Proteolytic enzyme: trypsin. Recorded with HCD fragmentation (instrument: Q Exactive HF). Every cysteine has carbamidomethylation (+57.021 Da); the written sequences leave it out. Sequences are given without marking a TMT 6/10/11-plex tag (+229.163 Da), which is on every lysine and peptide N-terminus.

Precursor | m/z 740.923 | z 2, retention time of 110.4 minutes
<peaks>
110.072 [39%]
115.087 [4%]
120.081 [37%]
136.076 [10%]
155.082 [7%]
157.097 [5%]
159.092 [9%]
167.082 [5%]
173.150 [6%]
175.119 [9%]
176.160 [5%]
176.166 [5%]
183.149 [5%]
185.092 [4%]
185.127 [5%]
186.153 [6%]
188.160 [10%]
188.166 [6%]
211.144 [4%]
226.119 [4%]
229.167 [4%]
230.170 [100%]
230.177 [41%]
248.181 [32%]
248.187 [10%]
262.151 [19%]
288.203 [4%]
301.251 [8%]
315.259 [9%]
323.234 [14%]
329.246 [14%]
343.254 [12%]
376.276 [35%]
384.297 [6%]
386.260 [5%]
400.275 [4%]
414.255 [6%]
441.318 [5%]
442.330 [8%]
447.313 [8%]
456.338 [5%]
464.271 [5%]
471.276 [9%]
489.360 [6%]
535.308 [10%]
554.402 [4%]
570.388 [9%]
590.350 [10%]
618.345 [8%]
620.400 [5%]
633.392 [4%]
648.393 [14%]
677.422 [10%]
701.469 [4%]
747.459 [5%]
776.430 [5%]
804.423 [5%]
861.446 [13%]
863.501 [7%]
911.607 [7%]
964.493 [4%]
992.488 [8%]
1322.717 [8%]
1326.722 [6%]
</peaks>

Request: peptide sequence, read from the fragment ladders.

For the precursor at m/z 740.923 in charge state 2+, the neutral mass is 1479.831 Da.

From a start of water plus a proton (19.018), the y ions read from the C-terminal end:
y1 376.276: +357.258 = K(+229.16)
y2 489.360: +113.084 = L/I
y3 620.400: +131.040 = M
y4 677.422: +57.022 = G
y5 863.501: +186.079 = W
End of the y ladder to MH+: 617.34 = a gap that this step does not resolve

b series, read from the N-terminus, beginning at a proton (1.007):
b2 414.255: +413.248 = a gap (could be P + S, after taking off the terminal +229.16, in either order)
b3 471.276: +57.021 = G
b4 618.345: +147.069 = F
b5 804.423: +186.078 = W
b6 861.446: +57.023 = G
b7 992.488: +131.042 = M
What remains between the final b ion and the whole peptide (MH+, less water)? 470.34 = a gap (could be K(+229.16) + L/I, in either order)

The steps fix [413.248 Da]GFWGMLK, where a mass stands for residues that they leave open. Read L as L or I.

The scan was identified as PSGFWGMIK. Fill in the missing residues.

Gap 413.248 -> [TMT6plex]-PS (413.248)
Its calculated mass is 1479.831 Da, and the precursor gives 1479.831.

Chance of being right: 0.99
Marked peaks:
120.08	F immonium
159.09	W immonium
230.17	cleaved tag
376.28	y1
386.26	a2
414.26	b2
471.28	b3
489.36	y2
590.35	a4
618.35	b4
620.40	y3
677.42	y4
776.43	a5
804.42	b5
861.45	b6
863.50	y5
964.49	a7
992.49	b7